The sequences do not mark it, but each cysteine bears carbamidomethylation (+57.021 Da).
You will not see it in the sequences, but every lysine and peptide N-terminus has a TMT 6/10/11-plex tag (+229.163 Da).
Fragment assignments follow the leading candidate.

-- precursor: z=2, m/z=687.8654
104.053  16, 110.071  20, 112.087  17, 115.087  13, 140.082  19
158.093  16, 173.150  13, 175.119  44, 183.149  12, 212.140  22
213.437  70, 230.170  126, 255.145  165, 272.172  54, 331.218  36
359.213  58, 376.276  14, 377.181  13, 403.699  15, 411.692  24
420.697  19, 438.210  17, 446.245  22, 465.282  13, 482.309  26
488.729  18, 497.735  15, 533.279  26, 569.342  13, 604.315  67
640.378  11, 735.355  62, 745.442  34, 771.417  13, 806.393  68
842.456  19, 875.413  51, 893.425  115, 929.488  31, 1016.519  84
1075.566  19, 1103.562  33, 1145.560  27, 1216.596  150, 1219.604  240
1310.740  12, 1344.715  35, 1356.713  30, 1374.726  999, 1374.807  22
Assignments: 104.053 Imm-M, 112.087 Imm-R-17, 158.093 y1-17, 175.119 y1, 230.170 whole tag, 255.145 y2-17, 272.172 y2, 331.218 a1, 359.213 b1, 446.245 b2, 465.282 y4-17, 482.309 y4, 533.279 b3, 569.342 y5, 604.315 b4, 640.378 y6, 735.355 b5, 771.417 y7, 806.393 b6, 842.456 y8, 875.413 b7-18, 893.425 b7, 929.488 y9, 1016.519 y10, 1075.566 a9, 1103.562 b9, 1374.726 parent
Candidate sequences:
  ESSAMASPLPR [very strong]
Modified residues: only the fixed ones; Elemental formula: C55[13C]4H100N15[15N]O19S; Precursor error: -1.0 ppm; Stretches of unproven order: P8-L9

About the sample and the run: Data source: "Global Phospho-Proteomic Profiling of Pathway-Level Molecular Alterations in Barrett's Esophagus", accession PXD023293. In terms of species, the sample is from Homo sapiens. Conditions of this sample: material: esophageal biopsy; multiplexed: Barrett's esophagus, paired adjacent normal and non-Barrett's control biopsies. Digestion enzyme: trypsin. Analysis was carried out on Q Exactive HF-X. Multiply charged fragments may be listed at their singly charged m/z, since the data were charge-deconvoluted.